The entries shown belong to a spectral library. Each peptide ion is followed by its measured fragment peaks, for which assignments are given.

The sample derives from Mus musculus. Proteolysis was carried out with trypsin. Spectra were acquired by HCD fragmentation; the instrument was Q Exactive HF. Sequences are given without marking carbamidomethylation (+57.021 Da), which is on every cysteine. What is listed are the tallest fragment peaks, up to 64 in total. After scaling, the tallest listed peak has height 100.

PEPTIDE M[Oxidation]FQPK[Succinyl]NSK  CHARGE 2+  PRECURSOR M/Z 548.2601
101.071 17 imm. Q
110.072 14
112.087 8
115.086 4
120.081 15 imm. F
129.102 80 y1-H2O
130.086 6 y1-NH3
136.076 8
147.113 9 y1
157.108 5
158.093 10
175.087 6
175.119 100
184.096 16
198.124 5
203.118 17
216.134 14 y2-H2O
216.582 20
223.064 8
226.118 4
231.113 5 b2-CH4SO
234.145 7 y2
248.140 4
255.145 11
259.141 5
267.116 34 a2
273.155 14
276.167 8
286.119 4
295.110 11 b2
304.161 11
312.167 8
314.114 5
326.173 6
327.094 5
348.188 15 y3
356.195 8
359.170 16 b3-CH4SO
374.203 18
387.234 9
391.229 4
404.262 5
423.170 14 b3
440.215 6 int. PK[Succinyl]N
479.732 4
483.268 4
486.271 6
488.282 10
496.250 5
504.287 11
507.747 4
512.297 6
513.277 16
514.261 8
516.262 5 precursor-CH4SO++
518.303 6
530.305 44
531.289 95
573.341 8
576.304 6 y4
673.352 45 y5
783.400 6 y6-H2O
784.386 13 y6-NH3
958.462 4
Confidence in the match: 99%